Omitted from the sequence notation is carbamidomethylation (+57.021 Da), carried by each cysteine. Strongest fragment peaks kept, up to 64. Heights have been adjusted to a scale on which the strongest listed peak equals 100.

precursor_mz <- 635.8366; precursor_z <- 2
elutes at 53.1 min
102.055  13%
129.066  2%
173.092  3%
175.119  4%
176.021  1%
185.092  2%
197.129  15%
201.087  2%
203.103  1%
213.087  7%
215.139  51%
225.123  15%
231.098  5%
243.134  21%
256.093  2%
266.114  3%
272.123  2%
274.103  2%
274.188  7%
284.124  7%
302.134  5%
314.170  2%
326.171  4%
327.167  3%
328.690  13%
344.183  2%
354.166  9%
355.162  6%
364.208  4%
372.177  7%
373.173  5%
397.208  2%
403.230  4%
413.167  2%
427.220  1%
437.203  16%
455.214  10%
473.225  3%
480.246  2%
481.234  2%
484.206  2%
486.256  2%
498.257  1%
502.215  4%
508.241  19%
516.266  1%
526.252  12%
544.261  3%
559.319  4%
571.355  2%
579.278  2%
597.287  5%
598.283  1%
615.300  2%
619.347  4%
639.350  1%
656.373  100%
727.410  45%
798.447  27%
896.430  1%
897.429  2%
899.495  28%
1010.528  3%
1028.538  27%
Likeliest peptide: EIETAAPGVEVR, 0.99
Formula: C54H91N15O20
Precursor mass error: +1.7 ppm
Share of listed intensity explained: 80%
Organism: Pristionchus pacificus
Residues whose order the peaks leave open: E1-I2, G8-V9
Ions assigned:
175.12 y1
274.19 y2
403.23 y3
559.32 y5
656.37 y6
328.69 y6^2+
727.41 y7
364.21 y7^2+
798.45 y8
899.50 y9
1028.54 y10
243.13 b2
372.18 b3
473.23 b4
544.26 b5
615.30 b6
639.35 y6-NH3
1010.53 y10-H2O
225.12 b2-H2O
354.17 b3-H2O
455.21 b4-H2O
526.25 b5-H2O
597.29 b6-H2O
102.06 a1
215.14 a2
344.18 a3
516.27 a5
173.09 internal TA
203.10 internal ET-CO
213.09 internal ET-H2O
231.10 internal ET
284.12 internal ETA-H2O
302.13 internal ETA
373.17 internal ETAA

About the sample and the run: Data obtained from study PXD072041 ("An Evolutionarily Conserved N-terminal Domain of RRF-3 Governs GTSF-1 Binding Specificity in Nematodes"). Species listed for the study: Caenorhabditis briggsae and Pristionchus pacificus. Sample details: material: whole animals (gravid adults); genotype: wild type; treatment: IgG control (rabbit IgG); time: adult; extract: immunoprecipitation. Peptides were generated by digestion with trypsin. The fragmentation method was HCD, and the measurements were made on Q Exactive Plus.